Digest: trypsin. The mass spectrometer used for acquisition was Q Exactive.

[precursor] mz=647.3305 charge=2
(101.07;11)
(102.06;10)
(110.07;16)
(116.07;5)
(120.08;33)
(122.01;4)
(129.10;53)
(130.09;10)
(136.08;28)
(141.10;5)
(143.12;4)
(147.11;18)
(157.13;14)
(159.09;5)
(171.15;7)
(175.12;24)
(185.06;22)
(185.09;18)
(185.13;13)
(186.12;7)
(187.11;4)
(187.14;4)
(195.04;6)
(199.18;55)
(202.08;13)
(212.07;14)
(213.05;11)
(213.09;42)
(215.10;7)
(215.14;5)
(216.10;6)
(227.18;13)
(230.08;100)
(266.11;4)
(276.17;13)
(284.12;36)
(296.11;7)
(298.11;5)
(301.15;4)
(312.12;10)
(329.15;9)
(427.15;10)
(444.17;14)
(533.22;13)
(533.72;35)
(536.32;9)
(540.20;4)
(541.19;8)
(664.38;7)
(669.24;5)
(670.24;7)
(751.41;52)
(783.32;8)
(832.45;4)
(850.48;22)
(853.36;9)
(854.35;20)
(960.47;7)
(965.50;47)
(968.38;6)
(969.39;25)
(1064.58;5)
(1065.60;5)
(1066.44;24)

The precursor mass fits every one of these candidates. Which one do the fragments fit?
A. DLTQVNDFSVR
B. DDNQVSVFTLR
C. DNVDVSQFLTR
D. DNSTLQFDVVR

Result: C, DNVDVSQFLTR. Looking at matched b and y ions, we get 1 for A, 2 for B, 11 for C and 3 for D.

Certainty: 0.90
Annotation:
m/z 101.07: imm. Q
m/z 120.08: imm. F
m/z 175.12: y1
m/z 202.08: a2
m/z 212.07: b2-18
m/z 213.05: b2-17
m/z 230.08: b2
m/z 276.17: y2
m/z 301.15: a3
m/z 312.12: b3-17
m/z 329.15: b3
m/z 427.15: b4-17
m/z 444.17: b4
m/z 536.32: y4
m/z 664.38: y5
m/z 751.41: y6
m/z 850.48: y7
m/z 965.50: y8
m/z 1064.58: y9